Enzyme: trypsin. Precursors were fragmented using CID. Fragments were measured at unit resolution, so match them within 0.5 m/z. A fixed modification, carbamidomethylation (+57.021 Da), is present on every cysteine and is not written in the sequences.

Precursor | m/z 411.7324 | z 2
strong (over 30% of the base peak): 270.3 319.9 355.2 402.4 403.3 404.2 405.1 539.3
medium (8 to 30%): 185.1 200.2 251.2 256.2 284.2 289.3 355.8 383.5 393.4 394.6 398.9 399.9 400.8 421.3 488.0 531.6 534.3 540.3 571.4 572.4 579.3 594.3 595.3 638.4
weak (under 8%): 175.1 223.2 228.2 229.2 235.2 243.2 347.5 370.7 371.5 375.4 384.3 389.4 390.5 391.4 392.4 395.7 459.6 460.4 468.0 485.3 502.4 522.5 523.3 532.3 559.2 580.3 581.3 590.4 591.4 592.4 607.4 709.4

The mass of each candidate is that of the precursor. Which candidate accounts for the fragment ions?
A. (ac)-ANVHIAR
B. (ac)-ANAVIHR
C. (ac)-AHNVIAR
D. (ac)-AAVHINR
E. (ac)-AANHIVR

(ac)-AAVHINR, labeled D.

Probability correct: 0.99
Fragment annotation: 175.1 y(1)+, 185.1 b(2)+, 256.2 a(3)+, 270.3 y(4)++, 284.2 b(3)+, 289.3 y(2)+, 319.9 y(5)++, 355.2 y(6)++, 402.4 y(3)+, 421.3 b(4)+, 534.3 b(5)+, 539.3 y(4)+, 540.3 y(4)+ M+1, 638.4 y(5)+, 709.4 y(6)+